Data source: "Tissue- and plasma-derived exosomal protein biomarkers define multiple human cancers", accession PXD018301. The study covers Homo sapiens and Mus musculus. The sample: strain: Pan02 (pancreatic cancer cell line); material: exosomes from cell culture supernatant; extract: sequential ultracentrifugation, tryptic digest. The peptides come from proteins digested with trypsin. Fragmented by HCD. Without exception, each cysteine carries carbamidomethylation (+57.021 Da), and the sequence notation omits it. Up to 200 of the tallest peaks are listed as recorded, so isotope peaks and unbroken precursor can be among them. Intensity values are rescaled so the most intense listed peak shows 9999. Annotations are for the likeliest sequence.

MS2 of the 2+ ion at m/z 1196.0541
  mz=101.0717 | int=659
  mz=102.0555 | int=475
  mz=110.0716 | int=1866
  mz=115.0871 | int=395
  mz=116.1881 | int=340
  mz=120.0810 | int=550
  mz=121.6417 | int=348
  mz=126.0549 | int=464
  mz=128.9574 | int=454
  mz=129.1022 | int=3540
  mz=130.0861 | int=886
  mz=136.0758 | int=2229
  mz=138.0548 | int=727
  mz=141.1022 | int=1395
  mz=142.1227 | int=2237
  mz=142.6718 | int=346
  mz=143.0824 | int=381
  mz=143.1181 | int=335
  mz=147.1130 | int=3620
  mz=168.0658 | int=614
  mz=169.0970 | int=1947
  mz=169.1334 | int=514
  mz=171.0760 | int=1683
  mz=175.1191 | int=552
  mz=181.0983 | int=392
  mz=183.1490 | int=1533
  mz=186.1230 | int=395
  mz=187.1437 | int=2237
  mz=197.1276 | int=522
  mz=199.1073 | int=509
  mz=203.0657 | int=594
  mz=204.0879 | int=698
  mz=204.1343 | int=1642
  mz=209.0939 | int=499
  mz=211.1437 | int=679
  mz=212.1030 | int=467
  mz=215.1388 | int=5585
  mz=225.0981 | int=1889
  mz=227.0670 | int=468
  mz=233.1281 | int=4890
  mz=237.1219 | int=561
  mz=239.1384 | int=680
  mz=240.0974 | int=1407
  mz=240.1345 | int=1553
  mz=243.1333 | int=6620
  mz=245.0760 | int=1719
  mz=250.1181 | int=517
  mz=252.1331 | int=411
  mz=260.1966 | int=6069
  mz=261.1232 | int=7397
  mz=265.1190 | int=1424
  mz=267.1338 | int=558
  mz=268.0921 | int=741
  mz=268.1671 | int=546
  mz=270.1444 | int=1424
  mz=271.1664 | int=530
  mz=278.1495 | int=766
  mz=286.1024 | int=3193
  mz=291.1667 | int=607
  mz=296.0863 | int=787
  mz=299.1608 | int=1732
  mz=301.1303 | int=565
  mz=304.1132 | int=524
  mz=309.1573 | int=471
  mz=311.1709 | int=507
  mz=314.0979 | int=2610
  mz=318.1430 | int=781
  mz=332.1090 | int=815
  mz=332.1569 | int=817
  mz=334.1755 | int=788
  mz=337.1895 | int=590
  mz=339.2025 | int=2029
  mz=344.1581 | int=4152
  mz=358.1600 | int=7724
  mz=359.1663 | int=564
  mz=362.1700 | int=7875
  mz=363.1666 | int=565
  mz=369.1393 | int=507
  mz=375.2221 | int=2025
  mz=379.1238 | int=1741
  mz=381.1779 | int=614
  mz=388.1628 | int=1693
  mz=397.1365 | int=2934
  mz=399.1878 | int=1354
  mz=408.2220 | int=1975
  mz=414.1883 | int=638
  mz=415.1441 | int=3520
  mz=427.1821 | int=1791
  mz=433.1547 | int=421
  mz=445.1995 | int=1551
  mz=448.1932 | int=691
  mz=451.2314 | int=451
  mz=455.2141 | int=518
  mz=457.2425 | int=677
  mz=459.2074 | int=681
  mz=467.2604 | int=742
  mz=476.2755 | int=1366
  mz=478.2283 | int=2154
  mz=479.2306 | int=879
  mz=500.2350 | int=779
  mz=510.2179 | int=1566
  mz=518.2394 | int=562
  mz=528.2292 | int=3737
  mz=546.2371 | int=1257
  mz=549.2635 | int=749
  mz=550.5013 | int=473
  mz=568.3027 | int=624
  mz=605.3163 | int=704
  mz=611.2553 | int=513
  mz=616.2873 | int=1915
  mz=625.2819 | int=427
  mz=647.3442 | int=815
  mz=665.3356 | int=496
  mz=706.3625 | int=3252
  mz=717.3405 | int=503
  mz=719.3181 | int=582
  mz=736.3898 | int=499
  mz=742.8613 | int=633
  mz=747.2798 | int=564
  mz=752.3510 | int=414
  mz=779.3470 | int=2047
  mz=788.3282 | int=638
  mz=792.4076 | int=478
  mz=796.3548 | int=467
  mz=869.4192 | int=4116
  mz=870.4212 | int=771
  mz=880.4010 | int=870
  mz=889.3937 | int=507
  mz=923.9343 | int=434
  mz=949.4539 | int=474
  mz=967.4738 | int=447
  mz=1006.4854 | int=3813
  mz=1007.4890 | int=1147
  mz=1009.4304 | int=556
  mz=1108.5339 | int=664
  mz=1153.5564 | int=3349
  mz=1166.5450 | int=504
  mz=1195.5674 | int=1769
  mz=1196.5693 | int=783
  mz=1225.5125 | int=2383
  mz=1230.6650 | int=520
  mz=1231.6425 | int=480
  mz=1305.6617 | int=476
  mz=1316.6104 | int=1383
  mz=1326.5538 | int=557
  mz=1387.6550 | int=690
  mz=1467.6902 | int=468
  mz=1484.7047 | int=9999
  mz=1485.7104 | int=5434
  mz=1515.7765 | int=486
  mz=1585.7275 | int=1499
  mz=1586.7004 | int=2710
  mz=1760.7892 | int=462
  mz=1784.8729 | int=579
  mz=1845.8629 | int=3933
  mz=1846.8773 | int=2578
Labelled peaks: y(1) 147.1130 | y(2) 260.1966 | y(3) 375.2221 | y(4) 476.2755 | y(5) 605.3163 | y(6) 706.3625 | y(7) 869.4192 | y(8) 1006.4854 | y(9) 1153.5564 | y(10) 1316.6104 | y(11) 1387.6550 | y(12) 1484.7047 | y(12)++ 742.8613 | y(13) 1585.7275 | y(15) 1845.8629 | b(2) 243.1333 | b(3) 358.1600 | b(4) 445.1995 | b(5) 546.2371 | y(1)-H2O 129.1022 | y(1)-NH3 130.0861 | y(12)-NH3 1467.6902 | b(4)-H2O 427.1821 | b(5)-H2O 528.2292 | b(6)-H2O 625.2819 | b(8)-H2O 889.3937 | a(2) 215.1388 | internal-PA-CO 141.1022 | internal-PA 169.0970 | internal-TP-H2O 181.0983 | internal-TP 199.1073 | internal-DS 203.0657 | internal-ED-H2O 227.0670 | internal-PY-CO 233.1281 | internal-YT-CO 237.1219 | internal-ED 245.0760 | internal-TPA-H2O 252.1331 | internal-PY 261.1232 | internal-YT 265.1190 | internal-TPA 270.1444 | internal-DST-H2O 286.1024 | internal-HY 301.1303 | internal-DST 304.1132 | internal-EDS-H2O 314.0979 | internal-EDS 332.1090 | internal-TPY-H2O 344.1581 | internal-TPY 362.1700 | internal-EDST 433.1547 | internal-ETDL 459.2074 | internal-PAYF 479.2306 | internal-PAYFH 616.2873 | internal-PAYFHY 779.3470 | Imm-E 102.0555 | Imm-H 110.0716 | Imm-F 120.0810 | Imm-Y 136.0758 | b(3) isotope 359.1663 | y(7) isotope 870.4212 | y(8) isotope 1007.4890 | y(12) isotope 1485.7104 | y(15) isotope 1846.8773
Possible sequences: {"IEDSTPYTPAYFHYTETDLK": 0.99}
Chemical formula: C110H155N23O37
Specificity: one end was not made by the enzyme